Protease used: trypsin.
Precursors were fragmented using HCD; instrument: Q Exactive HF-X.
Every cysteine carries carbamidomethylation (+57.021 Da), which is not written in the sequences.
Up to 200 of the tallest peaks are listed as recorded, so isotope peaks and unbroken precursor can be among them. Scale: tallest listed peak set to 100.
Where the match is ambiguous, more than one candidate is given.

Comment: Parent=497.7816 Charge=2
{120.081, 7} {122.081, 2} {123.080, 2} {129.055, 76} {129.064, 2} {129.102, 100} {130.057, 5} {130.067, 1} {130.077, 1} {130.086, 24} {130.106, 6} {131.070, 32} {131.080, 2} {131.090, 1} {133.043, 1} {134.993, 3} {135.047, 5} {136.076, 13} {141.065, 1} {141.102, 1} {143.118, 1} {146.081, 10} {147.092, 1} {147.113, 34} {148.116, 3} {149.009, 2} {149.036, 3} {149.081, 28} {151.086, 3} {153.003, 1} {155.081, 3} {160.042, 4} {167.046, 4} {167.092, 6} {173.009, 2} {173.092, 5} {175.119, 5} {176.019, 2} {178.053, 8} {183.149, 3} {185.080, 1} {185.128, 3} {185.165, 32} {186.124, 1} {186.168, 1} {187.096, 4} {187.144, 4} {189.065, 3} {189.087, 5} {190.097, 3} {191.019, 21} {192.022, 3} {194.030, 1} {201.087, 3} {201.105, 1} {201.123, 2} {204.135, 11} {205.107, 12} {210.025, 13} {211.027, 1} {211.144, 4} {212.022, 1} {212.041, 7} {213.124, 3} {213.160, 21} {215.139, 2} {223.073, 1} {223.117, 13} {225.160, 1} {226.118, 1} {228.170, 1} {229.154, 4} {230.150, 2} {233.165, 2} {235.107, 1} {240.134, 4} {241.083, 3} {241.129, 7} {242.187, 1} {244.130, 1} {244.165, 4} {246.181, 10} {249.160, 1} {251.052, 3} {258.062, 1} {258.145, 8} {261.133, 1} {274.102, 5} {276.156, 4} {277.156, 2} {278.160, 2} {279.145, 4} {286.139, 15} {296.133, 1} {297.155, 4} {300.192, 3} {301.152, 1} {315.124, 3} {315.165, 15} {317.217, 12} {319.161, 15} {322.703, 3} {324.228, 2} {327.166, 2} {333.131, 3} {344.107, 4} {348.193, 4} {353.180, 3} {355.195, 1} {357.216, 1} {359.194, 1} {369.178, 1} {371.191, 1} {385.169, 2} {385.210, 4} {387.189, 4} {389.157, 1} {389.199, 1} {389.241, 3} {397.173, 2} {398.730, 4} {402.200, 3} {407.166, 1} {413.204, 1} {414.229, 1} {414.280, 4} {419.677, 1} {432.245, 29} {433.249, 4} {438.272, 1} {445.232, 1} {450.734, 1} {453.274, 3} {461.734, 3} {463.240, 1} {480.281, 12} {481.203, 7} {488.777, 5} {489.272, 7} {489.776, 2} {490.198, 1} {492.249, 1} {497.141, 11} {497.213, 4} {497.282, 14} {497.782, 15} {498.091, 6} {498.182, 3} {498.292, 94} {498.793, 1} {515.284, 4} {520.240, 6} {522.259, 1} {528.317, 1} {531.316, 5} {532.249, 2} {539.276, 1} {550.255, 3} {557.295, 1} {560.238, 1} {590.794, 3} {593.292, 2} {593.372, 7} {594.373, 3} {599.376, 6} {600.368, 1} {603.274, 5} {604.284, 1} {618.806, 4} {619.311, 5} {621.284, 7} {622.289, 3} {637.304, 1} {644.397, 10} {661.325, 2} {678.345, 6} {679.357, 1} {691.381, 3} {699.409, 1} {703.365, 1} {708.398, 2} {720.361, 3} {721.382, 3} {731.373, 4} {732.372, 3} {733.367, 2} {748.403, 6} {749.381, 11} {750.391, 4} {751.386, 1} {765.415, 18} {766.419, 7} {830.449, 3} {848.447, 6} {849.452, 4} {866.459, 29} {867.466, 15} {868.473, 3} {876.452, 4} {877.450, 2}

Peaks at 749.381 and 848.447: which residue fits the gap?
Gap 99.066: valine (V), residue mass 99.068.

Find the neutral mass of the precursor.
First m/z − 1.00728, then × 2: 993.549 Da.

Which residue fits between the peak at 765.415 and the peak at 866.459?
Here the gap is 101.044, a match for threonine (T) with its residue mass of 101.048.

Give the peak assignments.
y1 +K at 147.11; y2 +V at 246.18; y3 +A at 317.22; y4 +Y at 480.28; y5 +L at 593.37; y6 +D at 708.40; y7 +G at 765.42; y8 +T at 866.46; b2 +KT at 230.15; b4 +GD at 402.20; b5 +L at 515.28; b5^2 at 258.15; b6 +Y at 678.35; b7 +A at 749.38; b8 +V at 848.45; y1-H2O at 129.10; y1-NH3 at 130.09; y2-H2O at 228.17; y2-NH3 at 229.15; y3-NH3 at 300.19; b2-NH3 at 213.12; b4-NH3 at 385.17; b6-NH3 at 661.33; b7-H2O at 731.37; b8-H2O at 830.45; a7 at 721.38; precursor-H2O^2 at 488.78; precursor-NH3^2 at 489.27; precursor^2 at 497.78; int(TGD) at 274.10; int(GDL) at 286.14; int(LYA) at 348.19; int(TGDL) at 387.19; immonium Y at 136.08; y1 13C at 148.12; precursor-NH3^2 13C at 489.78; y5 13C at 594.37; b7-H2O 13C at 732.37; b7 13C at 750.39; y7 13C at 766.42; b8 13C at 849.45; y8 13C at 867.47; y8 13C2 at 868.47

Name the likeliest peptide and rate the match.
KTGDLYAVK (99%)